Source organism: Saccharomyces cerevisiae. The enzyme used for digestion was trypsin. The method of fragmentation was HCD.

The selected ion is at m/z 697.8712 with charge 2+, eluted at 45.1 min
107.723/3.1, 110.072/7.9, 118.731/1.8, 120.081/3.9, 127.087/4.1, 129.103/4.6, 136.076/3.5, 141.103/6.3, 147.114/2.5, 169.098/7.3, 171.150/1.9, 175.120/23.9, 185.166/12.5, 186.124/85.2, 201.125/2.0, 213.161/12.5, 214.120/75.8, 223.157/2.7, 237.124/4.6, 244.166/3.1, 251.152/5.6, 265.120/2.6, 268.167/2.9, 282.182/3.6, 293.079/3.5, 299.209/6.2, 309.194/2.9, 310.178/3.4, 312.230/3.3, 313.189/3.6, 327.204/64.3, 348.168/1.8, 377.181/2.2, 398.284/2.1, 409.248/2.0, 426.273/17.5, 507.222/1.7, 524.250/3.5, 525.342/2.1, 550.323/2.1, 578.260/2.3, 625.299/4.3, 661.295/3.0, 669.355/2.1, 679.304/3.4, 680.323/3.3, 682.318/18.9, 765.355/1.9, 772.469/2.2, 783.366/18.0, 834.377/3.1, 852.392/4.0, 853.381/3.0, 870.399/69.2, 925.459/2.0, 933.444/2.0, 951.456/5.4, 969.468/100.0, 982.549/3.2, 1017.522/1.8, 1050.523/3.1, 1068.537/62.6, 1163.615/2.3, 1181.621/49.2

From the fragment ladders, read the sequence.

For precursor m/z 697.8712 and charge 2+: neutral mass 1393.728 Da.

y ladder, starting at 19.018 for water plus a proton, read from the C-terminus:
y1 175.120: +156.102 = R
y3 377.181: +202.061 = a gap that fits A + M, or C + V, or D + S (order open)
y4 524.250: +147.069 = F
y5 625.299: +101.049 = T
y6 682.318: +57.019 = G
y7 783.366: +101.048 = T
y8 870.399: +87.033 = S
y9 969.468: +99.069 = V
y10 1068.537: +99.069 = V
y11 1181.621: +113.084 = L/I
Interval from the last y ion to the full peptide (MH+): 213.11 = a gap that fits G + R, or N + V (order open)

Stepping through the b ions from the N-terminus, beginning from a proton (1.007):
b2 214.120: +213.113 = a gap that fits G + R, or N + V (order open)
b3 327.204: +113.084 = L/I
b4 426.273: +99.069 = V
b5 525.342: +99.069 = V

Reading, N- to C-terminus: [213.113 Da]LVVSTGTF[202.061 Da]R (unresolved stretches are given as masses). Each L may be isoleucine.

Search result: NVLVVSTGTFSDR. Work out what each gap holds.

Gap 213.113 -> NV (213.111)
Gap 202.061 -> SD (202.059)
Peptide mass: 1393.720 Da (calculated).

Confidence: near certain
Annotation: 969.47 [y9+], 186.12 [a2+], 214.12 [b2+], 870.40 [y8+], 327.20 [b3+], 1068.54 [y10+], 1181.62 [y11+], 175.12 [y1+], 682.32 [y6+], 783.37 [y7+], 426.27 [b4+], 213.16 [internal VL], 185.17 [internal VL-CO], 299.21 [a3+], 951.46 [y9-H2O+], 625.30 [y5+], 852.39 [y8-H2O+], 120.08 [immonium F], 524.25 [y4+], 310.18 [b3-NH3+], 312.23 [internal VLV], 1050.52 [y10-H2O+], 309.19 [b3-H2O+], 1163.62 [y11-H2O+], 377.18 [y3+], 525.34 [b5+], 409.25 [b4-NH3+], 765.36 [y7-H2O+], 507.22 [y4-NH3+]